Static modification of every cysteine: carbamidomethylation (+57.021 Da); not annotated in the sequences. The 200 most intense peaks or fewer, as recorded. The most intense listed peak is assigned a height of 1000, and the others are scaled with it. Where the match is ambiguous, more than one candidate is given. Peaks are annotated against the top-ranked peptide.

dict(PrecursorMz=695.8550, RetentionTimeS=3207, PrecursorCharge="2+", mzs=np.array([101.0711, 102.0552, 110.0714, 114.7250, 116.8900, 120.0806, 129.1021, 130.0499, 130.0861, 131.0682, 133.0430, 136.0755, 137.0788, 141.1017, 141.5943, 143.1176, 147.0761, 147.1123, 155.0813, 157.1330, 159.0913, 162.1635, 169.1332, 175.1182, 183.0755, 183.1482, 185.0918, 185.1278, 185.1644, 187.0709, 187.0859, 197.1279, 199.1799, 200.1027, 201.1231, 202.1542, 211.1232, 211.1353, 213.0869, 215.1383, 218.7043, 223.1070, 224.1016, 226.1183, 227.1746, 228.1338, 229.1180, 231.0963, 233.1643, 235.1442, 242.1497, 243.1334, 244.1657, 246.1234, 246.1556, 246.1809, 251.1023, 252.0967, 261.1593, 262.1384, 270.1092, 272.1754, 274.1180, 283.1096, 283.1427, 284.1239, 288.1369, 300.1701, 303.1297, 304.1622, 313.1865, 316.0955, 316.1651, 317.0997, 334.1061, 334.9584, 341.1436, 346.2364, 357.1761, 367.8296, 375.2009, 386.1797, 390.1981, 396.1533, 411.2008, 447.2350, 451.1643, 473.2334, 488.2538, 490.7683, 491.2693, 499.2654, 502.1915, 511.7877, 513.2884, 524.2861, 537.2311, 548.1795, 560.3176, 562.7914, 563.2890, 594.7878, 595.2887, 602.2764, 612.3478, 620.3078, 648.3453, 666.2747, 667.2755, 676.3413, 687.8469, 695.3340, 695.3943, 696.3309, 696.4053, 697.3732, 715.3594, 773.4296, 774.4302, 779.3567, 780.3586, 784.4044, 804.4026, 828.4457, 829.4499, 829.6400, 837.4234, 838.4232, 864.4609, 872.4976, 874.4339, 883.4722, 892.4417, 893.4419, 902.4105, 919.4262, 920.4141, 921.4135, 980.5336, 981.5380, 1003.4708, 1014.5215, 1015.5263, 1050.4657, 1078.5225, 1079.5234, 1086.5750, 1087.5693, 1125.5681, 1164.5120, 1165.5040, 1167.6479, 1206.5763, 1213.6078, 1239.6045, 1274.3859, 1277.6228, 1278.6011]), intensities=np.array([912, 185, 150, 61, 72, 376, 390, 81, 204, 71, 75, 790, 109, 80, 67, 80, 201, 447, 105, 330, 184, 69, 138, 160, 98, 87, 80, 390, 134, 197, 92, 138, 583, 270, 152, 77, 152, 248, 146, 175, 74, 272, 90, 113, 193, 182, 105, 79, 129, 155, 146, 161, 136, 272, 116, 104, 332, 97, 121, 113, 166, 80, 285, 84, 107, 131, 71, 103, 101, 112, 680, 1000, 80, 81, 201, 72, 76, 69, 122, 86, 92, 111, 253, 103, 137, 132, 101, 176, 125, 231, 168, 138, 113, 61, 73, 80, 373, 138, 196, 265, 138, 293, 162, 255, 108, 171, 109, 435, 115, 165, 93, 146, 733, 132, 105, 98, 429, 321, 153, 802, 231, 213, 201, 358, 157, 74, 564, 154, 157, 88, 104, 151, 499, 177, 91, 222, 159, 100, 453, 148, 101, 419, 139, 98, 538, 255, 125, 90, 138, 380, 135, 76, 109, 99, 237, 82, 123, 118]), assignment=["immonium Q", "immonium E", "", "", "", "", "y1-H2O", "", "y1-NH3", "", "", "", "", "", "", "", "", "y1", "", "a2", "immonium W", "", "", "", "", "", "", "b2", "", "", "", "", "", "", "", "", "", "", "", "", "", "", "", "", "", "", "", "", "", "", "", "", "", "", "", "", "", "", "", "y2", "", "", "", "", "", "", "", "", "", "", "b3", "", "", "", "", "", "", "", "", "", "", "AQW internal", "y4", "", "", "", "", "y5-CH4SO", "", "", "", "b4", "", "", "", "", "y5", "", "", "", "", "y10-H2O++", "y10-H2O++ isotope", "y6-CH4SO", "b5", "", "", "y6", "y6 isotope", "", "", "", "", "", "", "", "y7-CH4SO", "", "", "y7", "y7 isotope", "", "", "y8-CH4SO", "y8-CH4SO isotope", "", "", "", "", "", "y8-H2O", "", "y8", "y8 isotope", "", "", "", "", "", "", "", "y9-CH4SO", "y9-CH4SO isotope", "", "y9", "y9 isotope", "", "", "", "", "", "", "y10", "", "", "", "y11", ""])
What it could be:
- IAQWLLEM(ox)GADK 0.99
Mods: oxidation on M8 | Precursor mass error: -0.6 ppm | Matched intensity: 35% | Backbone bonds with an ion: 10 of 11 | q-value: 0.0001 | Protein: Myotrophin-like (LOC116307112, A0A6P8J7P5) | Observed mass: 1389.695 Da
Looks chimeric with: EGM(ox)YSYVDGSPVSHLNWK, 3+, precursor 695.65. Ions: b2 (187.07), b3 (334.11), y3 (447.24), y4 (560.32), y5 (697.37), y6 (784.40), y7 (883.47), y8 (980.53), y11 (1239.60)

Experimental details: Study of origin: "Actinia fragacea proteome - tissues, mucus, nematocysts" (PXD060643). The biological material was derived from Actinia fragacea. Recorded for this sample: material: nematocysts; extract: SDT buffer protein extract, trypsin digest. Proteins were proteolysed with trypsin. The data come from Q Exactive HF.